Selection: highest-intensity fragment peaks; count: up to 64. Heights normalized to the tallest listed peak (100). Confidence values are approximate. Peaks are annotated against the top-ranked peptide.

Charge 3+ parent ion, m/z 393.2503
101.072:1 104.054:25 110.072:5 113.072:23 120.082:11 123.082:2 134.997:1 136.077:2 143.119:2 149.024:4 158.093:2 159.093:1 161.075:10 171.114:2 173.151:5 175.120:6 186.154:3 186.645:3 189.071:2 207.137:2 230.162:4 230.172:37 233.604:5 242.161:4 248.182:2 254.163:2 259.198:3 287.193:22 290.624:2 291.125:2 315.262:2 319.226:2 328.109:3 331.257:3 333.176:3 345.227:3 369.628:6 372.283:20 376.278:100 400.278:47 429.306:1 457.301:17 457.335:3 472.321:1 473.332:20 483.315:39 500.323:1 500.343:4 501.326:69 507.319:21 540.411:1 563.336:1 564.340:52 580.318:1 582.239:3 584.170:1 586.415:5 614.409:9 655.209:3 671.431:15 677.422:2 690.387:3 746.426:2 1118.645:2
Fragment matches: 376.278 [y1+], 507.319 [y2+], 254.163 [y2++], 564.340 [y3+], 677.422 [y4+], 287.193 [b1+], 400.278 [b2+], 501.326 [b3+], 614.409 [b4+], 671.431 [b5+], 483.315 [b3-H2O+], 259.198 [a1+], 372.283 [a2+], 473.332 [a3+], 586.415 [a4+], 143.119 [internal LG-CO], 161.075 [internal GM-CO], 171.114 [internal LG], 189.071 [internal GM], 104.054 [imm. M], 230.172 [tag ion]
Call: (+229.16)-GLTLGMK(+229.16), 99%
Formula: C47[13C]8H98N10[15N]2O13S
Monoisotopic mass: 1176.7306 Da
Precursor mass error: -1.3 ppm
Intensity explained: 76%
Cleavages seen: 6 of 6
Neutral mass: 1176.729 Da
Order not fixed by the main ion series: none

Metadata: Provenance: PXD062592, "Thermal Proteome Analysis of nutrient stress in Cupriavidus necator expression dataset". Taxon: Cupriavidus necator H16. Conditions of this sample: strain: H16; material: cells. Peptides were produced with trypsin as the protease. The measurements were made on Q Exactive. Where isotope peaks gave a fragment's charge, it was converted to its singly charged m/z.